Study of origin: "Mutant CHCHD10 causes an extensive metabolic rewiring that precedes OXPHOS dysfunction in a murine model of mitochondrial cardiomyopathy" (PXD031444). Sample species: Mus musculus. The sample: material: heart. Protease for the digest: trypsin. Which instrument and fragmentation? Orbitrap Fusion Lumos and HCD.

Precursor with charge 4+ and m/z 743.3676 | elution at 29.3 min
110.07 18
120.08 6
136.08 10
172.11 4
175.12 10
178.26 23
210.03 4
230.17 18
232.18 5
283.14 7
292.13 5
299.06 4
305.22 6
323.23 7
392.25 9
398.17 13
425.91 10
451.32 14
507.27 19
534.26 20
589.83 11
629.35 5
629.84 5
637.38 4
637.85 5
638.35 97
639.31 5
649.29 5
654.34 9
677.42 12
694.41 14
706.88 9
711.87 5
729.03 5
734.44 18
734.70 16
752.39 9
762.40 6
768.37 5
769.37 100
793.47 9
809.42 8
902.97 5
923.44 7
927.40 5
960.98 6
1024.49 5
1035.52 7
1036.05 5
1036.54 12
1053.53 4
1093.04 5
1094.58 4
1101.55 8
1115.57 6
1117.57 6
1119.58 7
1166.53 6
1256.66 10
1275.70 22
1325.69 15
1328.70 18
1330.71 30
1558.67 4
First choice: [TMTpro]-SDFDPGQDTYQHPPK[TMTpro]DSSGQR
How sure: very strong, 99%
Formula: C115[13C]14H194N32[15N]4O44; Calculated monoisotopic mass: 2969.4401 Da; Precursor error: +0.4 ppm; Share of listed intensity explained: 58%; Protein: Aconitate hydratase, mitochondrial (Aco2, Q99KI0); Protein positions: 535-555; Organism: Mus musculus; Observed mass: 2969.441 Da
Interpreted peaks: 769.37 b4, 638.35 y9(2+), 1275.70 y9, 534.26 y5, 507.27 b2, 110.07 imm(H), 734.70 y17(3+), 398.17 int. DPGQ, 589.83 y8(2+), 175.12 y1, 425.91 y9(3+), 136.08 imm(Y), 654.34 b3, 392.25 b1, 706.88 y10(2+), 1101.55 y17(2+), 283.14 int. PGQ, 923.44 b6, 305.22 intact tag, 762.40 y11-17(2+), 1166.53 b8, 120.08 imm(F), 1093.04 y17-17(2+), 902.97 y13(2+), 629.84 y9-17(2+), 629.35 y9-18(2+), 649.29 y6, 292.13 int. YQ